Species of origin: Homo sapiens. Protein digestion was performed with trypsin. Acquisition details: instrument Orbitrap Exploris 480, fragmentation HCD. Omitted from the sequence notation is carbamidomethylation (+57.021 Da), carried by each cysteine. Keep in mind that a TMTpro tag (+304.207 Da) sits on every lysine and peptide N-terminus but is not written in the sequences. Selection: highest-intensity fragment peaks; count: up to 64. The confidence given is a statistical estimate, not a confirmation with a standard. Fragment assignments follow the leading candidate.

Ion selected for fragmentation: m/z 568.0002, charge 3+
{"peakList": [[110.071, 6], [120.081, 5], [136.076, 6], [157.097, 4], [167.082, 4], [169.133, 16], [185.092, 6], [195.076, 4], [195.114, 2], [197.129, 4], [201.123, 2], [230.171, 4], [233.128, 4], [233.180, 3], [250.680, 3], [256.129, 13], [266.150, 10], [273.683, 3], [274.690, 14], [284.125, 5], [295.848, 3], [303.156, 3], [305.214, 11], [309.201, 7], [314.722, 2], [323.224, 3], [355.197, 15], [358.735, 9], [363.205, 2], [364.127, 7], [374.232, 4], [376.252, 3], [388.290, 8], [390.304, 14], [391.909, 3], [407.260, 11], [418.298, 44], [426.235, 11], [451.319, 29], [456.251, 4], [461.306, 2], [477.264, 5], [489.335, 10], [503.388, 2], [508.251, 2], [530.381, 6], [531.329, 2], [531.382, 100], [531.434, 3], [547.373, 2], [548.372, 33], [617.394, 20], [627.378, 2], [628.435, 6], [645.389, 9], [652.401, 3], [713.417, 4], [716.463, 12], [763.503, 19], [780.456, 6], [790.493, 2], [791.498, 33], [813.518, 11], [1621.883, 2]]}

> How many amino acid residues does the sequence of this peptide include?
Its length is 9 residues.

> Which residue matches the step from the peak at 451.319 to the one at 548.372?
For a gap of 97.053, the match is proline (P), with residue mass 97.053.

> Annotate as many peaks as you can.
| m/z | ion |
|---|---|
| 451.319 | y1 +K |
| 548.372 | y2 +P |
| 274.690 | y2++ |
| 456.251 | y5++ +PVS[+79.9663] |
| 418.298 | b1 +I |
| 531.382 | b2 +L |
| 628.435 | b3 +P |
| 791.498 | b4 +Y |
| 617.394 | y3-H3PO4 |
| 309.201 | y3-H3PO4++ |
| 716.463 | y4-H3PO4 |
| 358.735 | y4-H3PO4++ |
| 813.518 | y5-H3PO4 |
| 407.260 | y5-H3PO4++ |
| 390.304 | a1 |
| 503.388 | a2 |
| 763.503 | a4 |
| 169.133 | int. PV-CO |
| 197.129 | int. PV |
| 364.127 | int. PVS[+79.9663] |
| 136.076 | immonium Y |
| 305.214 | tag ion |

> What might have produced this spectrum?
- ILPYPVS[+79.9663]PK (99%)

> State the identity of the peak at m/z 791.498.
The annotation at m/z 791.498 is b4, which stands for the first 4 residues (ILPY), charge 1+.